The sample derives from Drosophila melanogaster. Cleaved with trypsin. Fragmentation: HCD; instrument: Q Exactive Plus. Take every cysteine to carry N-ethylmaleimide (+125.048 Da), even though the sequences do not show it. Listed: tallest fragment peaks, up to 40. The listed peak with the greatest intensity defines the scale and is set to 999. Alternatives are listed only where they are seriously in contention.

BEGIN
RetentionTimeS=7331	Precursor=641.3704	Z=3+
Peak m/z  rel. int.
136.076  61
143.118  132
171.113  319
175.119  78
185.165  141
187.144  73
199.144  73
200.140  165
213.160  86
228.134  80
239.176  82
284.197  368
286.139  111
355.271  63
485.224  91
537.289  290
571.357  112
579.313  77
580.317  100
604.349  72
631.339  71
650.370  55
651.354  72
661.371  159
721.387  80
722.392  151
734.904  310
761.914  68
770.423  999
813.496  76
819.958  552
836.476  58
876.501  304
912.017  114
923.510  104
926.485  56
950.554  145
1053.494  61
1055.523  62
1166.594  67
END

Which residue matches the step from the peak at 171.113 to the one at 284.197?
The gap amounts to 113.084; the matching residue is leucine or isoleucine (L/I) at residue mass 113.084.

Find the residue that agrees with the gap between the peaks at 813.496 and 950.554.
The gap amounts to 137.058; the matching residue is histidine (H) at residue mass 137.059.

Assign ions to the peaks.
175.12 y_1+
571.36 y_5+
813.50 y_7+
950.55 y_8+
604.35 y_11++
661.37 y_12++
734.90 y_13++
770.42 y_14++
819.96 y_15++
876.50 y_16++
912.02 y_17++
171.11 b_2+
284.20 b_3+
761.91 y_14-NH3++
143.12 a_2+
185.17 int LV-CO
213.16 int LV

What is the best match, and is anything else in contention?
  VALVAFNSAVHNKPSLVR, 0.99

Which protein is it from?
Cullin-associated NEDD8-dissociated protein 1 (Cand1, Q9VKY2), residues 1041 to 1058.

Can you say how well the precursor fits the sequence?
Error -0.2 ppm vs. calculated m/z 641.3705.